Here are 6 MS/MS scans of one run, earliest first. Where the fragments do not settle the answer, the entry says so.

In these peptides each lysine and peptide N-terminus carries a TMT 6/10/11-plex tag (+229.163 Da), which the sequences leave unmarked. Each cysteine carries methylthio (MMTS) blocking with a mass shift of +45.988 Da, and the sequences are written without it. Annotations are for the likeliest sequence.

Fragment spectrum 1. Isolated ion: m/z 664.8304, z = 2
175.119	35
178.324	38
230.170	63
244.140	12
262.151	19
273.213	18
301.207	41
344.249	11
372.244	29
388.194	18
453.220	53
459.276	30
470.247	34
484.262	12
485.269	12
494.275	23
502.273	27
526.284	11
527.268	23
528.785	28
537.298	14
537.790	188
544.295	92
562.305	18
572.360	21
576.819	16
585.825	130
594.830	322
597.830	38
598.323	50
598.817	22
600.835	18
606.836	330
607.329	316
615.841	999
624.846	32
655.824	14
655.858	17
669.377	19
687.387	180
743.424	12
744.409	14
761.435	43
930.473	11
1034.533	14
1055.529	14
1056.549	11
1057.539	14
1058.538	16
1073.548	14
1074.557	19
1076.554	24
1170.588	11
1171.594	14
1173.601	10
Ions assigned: y_1 (175.119), y_2 (262.151), b_1 (301.207), b_2 (372.244), b_3 (459.276), b_4 (572.360), b_5 (687.387), b_6 (744.409), y_2-18 (244.140), y_5-98 (544.295), y_9-98 (930.473), b_5-18 (669.377), b_8-98^2 (485.269), b_9-98^2 (528.785), a_1 (273.213), a_2 (344.249), parent-98^2 (615.841), parent-18^2 (655.824), tag ion (230.170)
What it could be:
1. AASIDGS[+79.9663]RSR, 75%
2. AASIDGSRS[+79.9663]R, 20%
Localization is not certain.

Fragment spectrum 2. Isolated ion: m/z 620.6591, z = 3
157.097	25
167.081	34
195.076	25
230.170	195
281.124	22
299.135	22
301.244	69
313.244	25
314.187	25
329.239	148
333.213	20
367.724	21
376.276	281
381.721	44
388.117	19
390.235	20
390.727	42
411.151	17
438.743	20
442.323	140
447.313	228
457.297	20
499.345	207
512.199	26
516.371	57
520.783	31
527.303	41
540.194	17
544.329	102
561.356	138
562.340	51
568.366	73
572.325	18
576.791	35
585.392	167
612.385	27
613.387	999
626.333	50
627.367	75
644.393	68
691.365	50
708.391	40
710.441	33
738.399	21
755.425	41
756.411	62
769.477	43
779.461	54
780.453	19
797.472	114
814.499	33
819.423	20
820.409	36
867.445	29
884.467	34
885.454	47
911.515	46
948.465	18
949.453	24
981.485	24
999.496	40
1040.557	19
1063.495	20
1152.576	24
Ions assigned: no assignments
What it could be: no confident match

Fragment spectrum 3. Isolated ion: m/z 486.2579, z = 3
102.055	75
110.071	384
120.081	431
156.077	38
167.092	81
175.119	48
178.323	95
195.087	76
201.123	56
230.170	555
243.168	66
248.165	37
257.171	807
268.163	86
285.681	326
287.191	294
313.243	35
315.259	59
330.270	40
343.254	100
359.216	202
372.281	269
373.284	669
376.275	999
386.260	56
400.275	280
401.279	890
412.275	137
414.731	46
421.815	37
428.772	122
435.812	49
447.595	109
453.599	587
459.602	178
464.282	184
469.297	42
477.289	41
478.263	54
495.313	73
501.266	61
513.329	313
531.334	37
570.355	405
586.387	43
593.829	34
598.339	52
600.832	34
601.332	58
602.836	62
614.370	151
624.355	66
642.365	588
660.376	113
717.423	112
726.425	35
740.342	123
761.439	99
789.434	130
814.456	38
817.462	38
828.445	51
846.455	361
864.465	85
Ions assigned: y_1 (376.275), y_2 (513.329), y_2^2 (257.171), y_3 (570.355), y_3^2 (285.681), y_4 (717.423), y_4^2 (359.216), b_1 (343.254), b_4 (740.342), y_5-18^2 (414.731), b_2-98 (412.275), b_4-98 (642.365), b_5-98 (789.434), a_1 (315.259), parent-98^3 (453.599), int. GH-28 (167.092), int. GH (195.087), Imm-E (102.055), Imm-H (110.071), Imm-F (120.081), tag ion (230.170)
What it could be:
1. IS[+79.9663]TEFGHK, 90%
2. IST[+79.9663]EFGHK, 5%
Localization is not certain.
Mods: phosphorylation on S2
Theoretical neutral mass: 1455.7529 Da
Cleavage: one end was not made by the enzyme

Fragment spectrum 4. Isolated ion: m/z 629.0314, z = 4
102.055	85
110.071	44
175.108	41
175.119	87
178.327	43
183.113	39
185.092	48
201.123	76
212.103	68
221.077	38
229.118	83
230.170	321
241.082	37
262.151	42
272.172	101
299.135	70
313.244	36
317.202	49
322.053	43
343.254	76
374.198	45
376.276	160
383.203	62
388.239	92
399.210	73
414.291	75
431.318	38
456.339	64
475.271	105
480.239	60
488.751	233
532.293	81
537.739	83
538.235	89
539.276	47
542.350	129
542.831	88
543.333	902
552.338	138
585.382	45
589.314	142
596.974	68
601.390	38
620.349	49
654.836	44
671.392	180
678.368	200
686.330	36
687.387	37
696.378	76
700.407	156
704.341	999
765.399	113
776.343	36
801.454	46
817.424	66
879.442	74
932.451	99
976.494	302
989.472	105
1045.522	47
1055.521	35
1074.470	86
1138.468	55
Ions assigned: y_1 (175.119), y_2 (262.151), y_3 (399.210), y_6 (696.378), y_9 (1074.470), y_9^2 (537.739), b_1 (317.202), b_2 (388.239), b_3 (475.271), b_4 (532.293), b_5 (589.314), b_6 (704.341), b_7 (817.424), b_8 (932.451), b_9 (989.472), b_10 (1138.468), y_6-18 (678.368), y_7-98 (765.399), y_7-98^2 (383.203), y_8-98 (879.442), y_9-98 (976.494), y_9-98^2 (488.751), y_10-98^2 (539.276), b_6-18 (686.330), int. VT-18 (183.113), int. PS (185.092), int. VT (201.123), int. PN (212.103), int. DL (229.118), int. N[+0.9840]GC (322.053), Imm-H (110.071), tag ion (230.170)
What it could be:
1. SASGGDLN[+0.9840]GCVTTPNS[+79.9663]PSLHSR, 90%
Mods: deamidation on N8 and phosphorylation on S16
Theoretical neutral mass: 2512.0926 Da

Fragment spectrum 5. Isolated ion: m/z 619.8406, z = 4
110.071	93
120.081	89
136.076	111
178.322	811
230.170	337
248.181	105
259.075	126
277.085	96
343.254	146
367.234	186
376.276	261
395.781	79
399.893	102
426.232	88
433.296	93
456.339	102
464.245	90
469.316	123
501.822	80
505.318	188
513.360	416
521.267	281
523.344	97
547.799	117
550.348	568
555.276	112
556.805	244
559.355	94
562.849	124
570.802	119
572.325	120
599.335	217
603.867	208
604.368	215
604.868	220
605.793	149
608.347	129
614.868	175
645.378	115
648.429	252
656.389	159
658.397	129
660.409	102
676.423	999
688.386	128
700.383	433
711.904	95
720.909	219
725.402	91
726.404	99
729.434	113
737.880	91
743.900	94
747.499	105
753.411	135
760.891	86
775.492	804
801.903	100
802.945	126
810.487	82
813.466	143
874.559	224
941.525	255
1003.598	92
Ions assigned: y_1 (376.276), y_2 (505.318), y_6^2 (599.335), y_6^3 (399.893), y_9^2 (801.903), b_1 (343.254), b_2 (456.339), b_3 (513.360), b_4 (676.423), b_5 (775.492), b_6 (874.559), b_7 (1003.598), y_4-98 (645.378), y_5-98^2 (501.822), y_6-98^2 (550.348), y_7-98^2 (614.868), y_8-98^2 (688.386), a_4 (648.429), a_5 (747.499), Imm-Y (136.076), tag ion (230.170)
What it could be:
1. ILGYVVEM[+15.9949]Q[+0.9840]PKGT[+79.9663]EK, 85%
2. something else, 15%
Mods: oxidation on M8, deamidation on Q9 and phosphorylation on T13
Theoretical neutral mass: 2475.3305 Da

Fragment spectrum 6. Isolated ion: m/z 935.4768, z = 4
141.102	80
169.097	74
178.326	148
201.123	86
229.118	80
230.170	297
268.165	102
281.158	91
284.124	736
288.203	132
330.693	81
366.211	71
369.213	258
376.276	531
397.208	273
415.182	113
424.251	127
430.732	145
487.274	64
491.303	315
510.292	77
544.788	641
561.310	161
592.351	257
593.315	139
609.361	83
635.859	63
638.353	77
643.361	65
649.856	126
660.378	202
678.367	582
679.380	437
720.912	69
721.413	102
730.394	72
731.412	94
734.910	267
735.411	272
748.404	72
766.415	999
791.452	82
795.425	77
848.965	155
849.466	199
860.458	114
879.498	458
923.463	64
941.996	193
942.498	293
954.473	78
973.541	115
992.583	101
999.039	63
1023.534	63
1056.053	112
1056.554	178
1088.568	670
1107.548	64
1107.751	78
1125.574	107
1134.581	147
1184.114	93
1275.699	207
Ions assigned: y_1 (376.276), y_2 (491.303), y_3 (592.351), y_4 (679.380), y_5 (766.415), y_6 (879.498), y_7 (992.583), y_10 (1275.699), y_10^2 (638.353), b_2 (424.251), b_3 (561.310), b_3^2 (281.158), b_4 (660.378), b_4^2 (330.693), b_5 (731.412), b_5^2 (366.211), b_6 (860.458), b_6^2 (430.732), b_7 (973.541), b_7^2 (487.274), b_8 (1088.568), b_8^2 (544.788), b_9^2 (593.315), b_10^2 (649.856), b_11^2 (678.367), b_12^2 (734.910), b_13^2 (791.452), b_14^2 (848.965), b_16^2 (941.996), b_18^2 (1056.053), y_5-18 (748.404), int. PA-28 (141.102), int. PA (169.097), int. IS (201.123), int. LD (229.118), int. PLG (268.165), int. PAD (284.124), int. PADI (397.208), int. LDAD (415.182), int. PADII (510.292), int. PLGILD (609.361), tag ion (230.170), b_12^2 isotope (735.411), b_14^2 isotope (849.466), b_16^2 isotope (942.498), b_18^2 isotope (1056.554)
What it could be:
1. GHHVAQ[+0.9840]LDPLGILDADLDS[+79.9663]SVPADIISSTDK, 90%
Mods: deamidation on Q6 and phosphorylation on S19
Theoretical neutral mass: 3737.8807 Da

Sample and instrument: In terms of species, the sample is from Mus musculus. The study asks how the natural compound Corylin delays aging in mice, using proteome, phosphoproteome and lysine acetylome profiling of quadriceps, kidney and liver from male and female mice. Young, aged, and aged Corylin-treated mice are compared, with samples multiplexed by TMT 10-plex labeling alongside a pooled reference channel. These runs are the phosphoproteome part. The sample: strain: C57BL/6J; material: quadriceps muscle; extract: TiO2 phosphopeptide enrichment (acetyl-lysine flow-through); sex: male; mixed groups: young, aged, aged + Corylin, pooled reference. Digestion of the proteins employed trypsin. These spectra were measured on Orbitrap Fusion Lumos.